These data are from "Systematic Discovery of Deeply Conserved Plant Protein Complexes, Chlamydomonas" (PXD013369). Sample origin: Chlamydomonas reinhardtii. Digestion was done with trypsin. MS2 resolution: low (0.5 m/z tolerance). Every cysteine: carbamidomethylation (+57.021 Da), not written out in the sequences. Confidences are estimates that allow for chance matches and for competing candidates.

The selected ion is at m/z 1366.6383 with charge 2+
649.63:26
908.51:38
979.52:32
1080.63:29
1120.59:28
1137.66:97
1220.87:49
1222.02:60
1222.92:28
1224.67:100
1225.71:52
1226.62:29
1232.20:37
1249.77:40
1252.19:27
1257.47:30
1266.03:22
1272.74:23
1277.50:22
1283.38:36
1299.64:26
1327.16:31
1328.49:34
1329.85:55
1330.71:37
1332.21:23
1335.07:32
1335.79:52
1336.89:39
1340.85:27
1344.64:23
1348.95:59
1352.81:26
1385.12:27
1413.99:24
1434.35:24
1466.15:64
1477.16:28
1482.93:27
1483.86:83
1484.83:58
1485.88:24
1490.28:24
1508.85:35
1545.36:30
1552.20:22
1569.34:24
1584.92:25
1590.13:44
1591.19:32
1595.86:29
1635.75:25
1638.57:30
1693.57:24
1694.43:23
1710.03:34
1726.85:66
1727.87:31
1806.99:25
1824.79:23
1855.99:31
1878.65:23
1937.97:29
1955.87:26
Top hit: PGIAFVEYENEMQSGTAMQGLQGFK (confidence 99%)
Modified residues: none; Mass error: -0.1 ppm; Bond coverage: 12 of 24; From protein: RRM domain-containing protein (CHLRE_13g566700v5, A0A2K3CZB9); Position in protein: 186-210; Organism: Chlamydomonas reinhardtii; Residues whose order the peaks leave open: P1-Y8, G20-K25
Matched peaks:
649.63:26 [y6]
908.51:38 [y8]
979.52:32 [y9]
1080.63:29 [y10]
1120.59:28 [b10]
1137.66:97 [y11]
1220.87:49 [?]
1222.02:60 [?]
1222.92:28 [?]
1224.67:100 [y12]
1225.71:52 [y12 isotope]
1226.62:29 [?]
1232.20:37 [?]
1249.77:40 [b11]
1252.19:27 [?]
1257.47:30 [?]
1266.03:22 [?]
1272.74:23 [?]
1277.50:22 [?]
1283.38:36 [?]
1299.64:26 [?]
1327.16:31 [?]
1328.49:34 [?]
1329.85:55 [?]
1330.71:37 [?]
1332.21:23 [?]
1335.07:32 [?]
1335.79:52 [?]
1336.89:39 [?]
1340.85:27 [?]
1344.64:23 [?]
1348.95:59 [?]
1352.81:26 [y13]
1385.12:27 [?]
1413.99:24 [?]
1434.35:24 [?]
1466.15:64 [?]
1477.16:28 [?]
1482.93:27 [?]
1483.86:83 [y14]
1484.83:58 [y14 isotope]
1485.88:24 [?]
1490.28:24 [?]
1508.85:35 [b13]
1545.36:30 [?]
1552.20:22 [?]
1569.34:24 [?]
1584.92:25 [?]
1590.13:44 [?]
1591.19:32 [?]
1595.86:29 [b14]
1635.75:25 [b15-NH3]
1638.57:30 [?]
1693.57:24 [?]
1694.43:23 [?]
1710.03:34 [?]
1726.85:66 [y16]
1727.87:31 [y16 isotope]
1806.99:25 [?]
1824.79:23 [b17]
1855.99:31 [y17]
1878.65:23 [?]
1937.97:29 [b18-H2O]
1955.87:26 [b18]